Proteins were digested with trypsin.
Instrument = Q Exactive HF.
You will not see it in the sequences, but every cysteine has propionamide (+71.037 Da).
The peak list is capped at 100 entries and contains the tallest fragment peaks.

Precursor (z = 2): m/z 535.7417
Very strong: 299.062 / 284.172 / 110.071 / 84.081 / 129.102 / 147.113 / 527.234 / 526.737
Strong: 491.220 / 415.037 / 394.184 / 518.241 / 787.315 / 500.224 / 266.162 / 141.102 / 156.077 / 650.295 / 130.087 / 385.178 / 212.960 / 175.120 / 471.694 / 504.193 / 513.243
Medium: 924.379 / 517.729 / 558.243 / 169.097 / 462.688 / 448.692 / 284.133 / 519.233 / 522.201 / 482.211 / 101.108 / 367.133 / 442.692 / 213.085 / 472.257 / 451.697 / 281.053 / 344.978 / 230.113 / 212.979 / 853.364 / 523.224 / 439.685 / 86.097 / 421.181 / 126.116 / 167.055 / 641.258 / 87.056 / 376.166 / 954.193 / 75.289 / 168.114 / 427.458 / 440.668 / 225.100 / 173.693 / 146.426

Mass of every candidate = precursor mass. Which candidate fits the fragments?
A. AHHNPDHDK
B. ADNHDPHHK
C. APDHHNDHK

Result: C, APDHHNDHK. Matched b and y ion counts: 4 for A, 6 for B and 13 for C.

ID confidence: 0.99
Annotation:
84.081	Imm-K-NH3
87.056	Imm-N
101.108	Imm-K
110.071	Imm-H
129.102	y1-H2O
130.087	y1-NH3
141.102	a2
147.113	y1
169.097	b2
266.162	y2-H2O
284.172	y2
385.178	y6-H2O++
394.184	y6++
421.181	b4
442.692	y7-H2O++
451.697	y7++
462.688	b8++
491.220	y8-H2O++
500.224	y8++
504.193	internal DHHN
513.243	y4
526.737	precursor-H2O++
527.234	precursor-NH3++
558.243	b5
650.295	y5
787.315	b7
924.379	b8